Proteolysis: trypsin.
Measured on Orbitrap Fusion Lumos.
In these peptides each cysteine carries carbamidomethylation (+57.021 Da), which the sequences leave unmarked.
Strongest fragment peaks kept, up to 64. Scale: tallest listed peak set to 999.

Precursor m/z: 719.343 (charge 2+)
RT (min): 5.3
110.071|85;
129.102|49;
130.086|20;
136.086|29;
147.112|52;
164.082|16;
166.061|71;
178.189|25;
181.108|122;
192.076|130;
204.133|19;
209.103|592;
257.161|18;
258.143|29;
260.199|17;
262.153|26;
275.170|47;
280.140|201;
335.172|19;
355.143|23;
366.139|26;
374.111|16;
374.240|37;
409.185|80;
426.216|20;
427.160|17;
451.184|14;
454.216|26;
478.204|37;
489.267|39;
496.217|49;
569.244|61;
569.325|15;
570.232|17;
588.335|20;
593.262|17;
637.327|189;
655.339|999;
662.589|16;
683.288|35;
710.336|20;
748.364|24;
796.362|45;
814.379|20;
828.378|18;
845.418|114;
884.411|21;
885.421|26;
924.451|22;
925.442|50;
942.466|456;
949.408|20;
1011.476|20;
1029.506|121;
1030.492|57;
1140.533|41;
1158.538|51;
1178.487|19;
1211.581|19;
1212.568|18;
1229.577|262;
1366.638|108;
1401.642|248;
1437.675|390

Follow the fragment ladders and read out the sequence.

The precursor, m/z 719.343 with charge state 2+, has neutral mass 1436.671 Da.

For the y series, read from the C-terminus and start from water plus a proton (19.018):
y1 147.112: +128.094 = K
y2 260.199: +113.087 = L/I
y3 374.240: +114.041 = N
y4 489.267: +115.027 = D
y5 588.335: +99.068 = V
y6 748.364: +160.029 = C(+57.02)
y7 845.418: +97.054 = P
y8 942.466: +97.048 = P
y9 1029.506: +87.040 = S
y10 1158.538: +129.032 = E
y11 1229.577: +71.039 = A
y12 1366.638: +137.061 = H
Whole peptide (MH+) minus the last y ion: 71.04 = A

b series, reading in from the N-terminus, initial value a proton (1.007):
b2 209.103: +208.096 = possibly A + H (order not shown)
b3 280.140: +71.037 = A
b4 409.185: +129.045 = E
b5 496.217: +87.032 = S
b6 593.262: +97.045 = P
b? 949.408: +356.146 = a gap (residues unknown)
b? 1178.487: +229.079 = possibly D + N (order not shown)
Spacing between the final b ion and MH+ minus water: 241.18 = possibly K + L/I (order not shown)

Assigned peptide AHAESPPCVDNLK, theoretical mass 1436.672 Da. The masses do not tell L from I, so that choice is not read from the ladders.

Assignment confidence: 0.99
Fragment assignments: 110.071 [immonium H], 129.102 [y1-18], 130.086 [y1-17], 147.112 [y1], 181.108 [a2], 209.103 [b2], 260.199 [y2], 280.140 [b3], 355.143 [PPC internal], 374.240 [y3], 409.185 [b4], 478.204 [b5-18], 489.267 [y4], 496.217 [b5], 588.335 [y5], 593.262 [b6], 710.336 [parent-18^2+], 748.364 [y6], 828.378 [y7-17], 845.418 [y7], 924.451 [y8-18], 925.442 [y8-17], 942.466 [y8], 949.408 [b9], 1011.476 [y9-18], 1029.506 [y9], 1140.533 [y10-18], 1158.538 [y10], 1178.487 [b11], 1211.581 [y11-18], 1212.568 [y11-17], 1229.577 [y11], 1366.638 [y12], 1437.675 [parent]